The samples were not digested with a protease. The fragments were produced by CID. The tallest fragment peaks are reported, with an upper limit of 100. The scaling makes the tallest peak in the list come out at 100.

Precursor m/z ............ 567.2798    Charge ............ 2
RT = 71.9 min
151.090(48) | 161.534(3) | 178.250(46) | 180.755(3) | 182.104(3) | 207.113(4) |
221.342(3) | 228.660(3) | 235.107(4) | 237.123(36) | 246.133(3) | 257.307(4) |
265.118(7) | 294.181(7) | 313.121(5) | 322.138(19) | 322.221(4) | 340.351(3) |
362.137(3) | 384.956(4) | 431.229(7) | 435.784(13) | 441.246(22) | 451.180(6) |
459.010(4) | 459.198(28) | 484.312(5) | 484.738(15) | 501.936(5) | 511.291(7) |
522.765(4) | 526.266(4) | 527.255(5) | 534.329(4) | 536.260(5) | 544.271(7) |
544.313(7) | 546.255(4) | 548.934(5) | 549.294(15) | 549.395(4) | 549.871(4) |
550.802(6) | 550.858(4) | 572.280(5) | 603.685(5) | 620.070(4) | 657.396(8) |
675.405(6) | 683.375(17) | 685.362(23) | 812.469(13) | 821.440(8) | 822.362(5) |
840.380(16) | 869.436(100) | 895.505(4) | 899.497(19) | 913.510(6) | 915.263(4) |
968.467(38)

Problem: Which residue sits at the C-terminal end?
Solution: That is phenylalanine (F).

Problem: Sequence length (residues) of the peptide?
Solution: It has 9 residues.

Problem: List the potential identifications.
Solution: TYGEIFEKF, probability 98%

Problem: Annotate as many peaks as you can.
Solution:
  237.12 a2
  265.12 b2
  294.18 y2
  322.14 b3
  451.18 b4
  484.74 b8²⁺
  546.26 b5-H2O
  683.38 y5
  822.36 b7-H2O
  840.38 b7
  869.44 y7
  968.47 b8

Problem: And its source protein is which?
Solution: NADH dehydrogenase [ubiquinone] 1 subunit C2 (NDUFC2, O95298), residues 107 to 115.